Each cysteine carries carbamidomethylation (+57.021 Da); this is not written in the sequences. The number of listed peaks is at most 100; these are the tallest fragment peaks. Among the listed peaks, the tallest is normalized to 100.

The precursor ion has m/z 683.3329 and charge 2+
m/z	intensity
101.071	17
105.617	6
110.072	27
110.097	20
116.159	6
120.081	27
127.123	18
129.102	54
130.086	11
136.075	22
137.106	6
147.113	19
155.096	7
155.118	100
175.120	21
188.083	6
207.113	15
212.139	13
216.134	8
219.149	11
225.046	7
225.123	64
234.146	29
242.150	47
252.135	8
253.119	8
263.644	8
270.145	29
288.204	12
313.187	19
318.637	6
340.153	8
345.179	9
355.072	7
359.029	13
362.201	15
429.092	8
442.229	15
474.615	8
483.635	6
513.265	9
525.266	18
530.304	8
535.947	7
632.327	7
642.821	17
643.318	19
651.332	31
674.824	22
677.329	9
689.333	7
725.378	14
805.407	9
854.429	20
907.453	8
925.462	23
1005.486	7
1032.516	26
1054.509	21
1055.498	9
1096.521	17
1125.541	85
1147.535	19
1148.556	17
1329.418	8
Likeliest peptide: [Delta:H(2)C(2)]-KDSGFQM[Oxidation]NQLR, 70%
Neutral mass: 1364.651 Da
Peak identities: 101.071 -> imm(Q); 120.081 -> imm(F); 127.123 -> a1; 155.118 -> b1; 175.120 -> y1; 242.150 -> a2; 252.135 -> b2-H2O; 253.119 -> b2-NH3; 270.145 -> b2; 288.204 -> y2; 340.153 -> b3-NH3; 530.304 -> y4; 651.332 -> precursor-CH4SO^2+; 674.824 -> precursor-NH3^2+; 677.329 -> y5; 689.333 -> b6; 805.407 -> y6; 1096.521 -> y9

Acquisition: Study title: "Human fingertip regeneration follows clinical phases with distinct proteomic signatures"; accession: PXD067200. Taxonomy: Homo sapiens. Proteolysis: trypsin. Acquisition instrument: Q Exactive HF.